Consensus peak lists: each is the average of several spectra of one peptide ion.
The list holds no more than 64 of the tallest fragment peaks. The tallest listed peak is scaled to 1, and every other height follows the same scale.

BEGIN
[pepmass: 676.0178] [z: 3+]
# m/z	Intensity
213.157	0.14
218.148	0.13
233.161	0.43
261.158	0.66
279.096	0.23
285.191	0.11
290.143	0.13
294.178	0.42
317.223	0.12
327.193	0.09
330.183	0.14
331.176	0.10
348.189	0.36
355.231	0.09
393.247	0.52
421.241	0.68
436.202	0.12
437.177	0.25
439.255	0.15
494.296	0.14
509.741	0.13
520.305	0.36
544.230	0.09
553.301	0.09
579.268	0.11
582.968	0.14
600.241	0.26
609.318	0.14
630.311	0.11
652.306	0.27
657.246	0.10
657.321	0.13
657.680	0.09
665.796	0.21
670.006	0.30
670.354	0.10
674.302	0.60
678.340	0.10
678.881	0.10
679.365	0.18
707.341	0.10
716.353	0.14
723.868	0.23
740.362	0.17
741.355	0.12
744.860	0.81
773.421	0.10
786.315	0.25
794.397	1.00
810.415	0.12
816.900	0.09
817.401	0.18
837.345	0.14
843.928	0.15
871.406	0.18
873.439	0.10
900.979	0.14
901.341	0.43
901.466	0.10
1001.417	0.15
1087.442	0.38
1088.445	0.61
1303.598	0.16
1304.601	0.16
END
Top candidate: EPLVVGKPSTFMMDYLAK, 99%
Mods: none; Calculated mass: 2025.0315 Da; Bonds covered: 11 of 17; Stretches of unproven order: E1-L3, P8-T10, Y15-L16, A17-K18
Assigned peaks: y2 218.148 | int(VGK) 285.191 | int(YLA) 348.189 | b4-H2O 421.241 | y7++ 436.202 | b4 439.255 | y4 494.296 | y8++ 509.741 | b5-H2O 520.305 | y5 609.318 | y11++ 652.306 | parent-H2O+++ 670.006 | y12-H2O++ 707.341 | y12++ 716.353 | y6 740.362 | y6 isotope 741.355 | y13++ 744.860 | y14++ 794.397 | y15++ 843.928 | y7 871.406 | y11 1303.598 | y11 isotope 1304.601

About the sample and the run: The specimen is from Zea mays. Precursor fragmentation: CID.